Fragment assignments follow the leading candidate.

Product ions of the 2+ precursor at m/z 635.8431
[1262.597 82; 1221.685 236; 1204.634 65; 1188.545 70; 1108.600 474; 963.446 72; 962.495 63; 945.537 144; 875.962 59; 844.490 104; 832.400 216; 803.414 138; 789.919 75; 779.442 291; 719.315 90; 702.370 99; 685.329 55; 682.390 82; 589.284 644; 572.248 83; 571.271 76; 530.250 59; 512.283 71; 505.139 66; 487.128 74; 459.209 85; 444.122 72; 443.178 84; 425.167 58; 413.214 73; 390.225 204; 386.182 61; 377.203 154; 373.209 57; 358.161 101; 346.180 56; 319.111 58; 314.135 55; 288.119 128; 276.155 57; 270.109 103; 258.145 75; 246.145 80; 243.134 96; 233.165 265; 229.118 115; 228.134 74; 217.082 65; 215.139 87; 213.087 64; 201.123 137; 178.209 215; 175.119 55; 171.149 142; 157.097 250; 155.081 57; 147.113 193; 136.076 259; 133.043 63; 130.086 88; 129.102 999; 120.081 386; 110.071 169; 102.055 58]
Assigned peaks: no ion series assigned
Best match: none found
Precursor neutral mass: 1269.672 Da

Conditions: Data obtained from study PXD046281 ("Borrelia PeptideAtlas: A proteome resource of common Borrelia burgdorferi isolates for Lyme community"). Source organism: Borreliella burgdorferi. Sample conditions: run type: fraction series; strain: B31-5A4; extract: total proteome, high pH reversed-phase fractionation; fraction: fraction 4.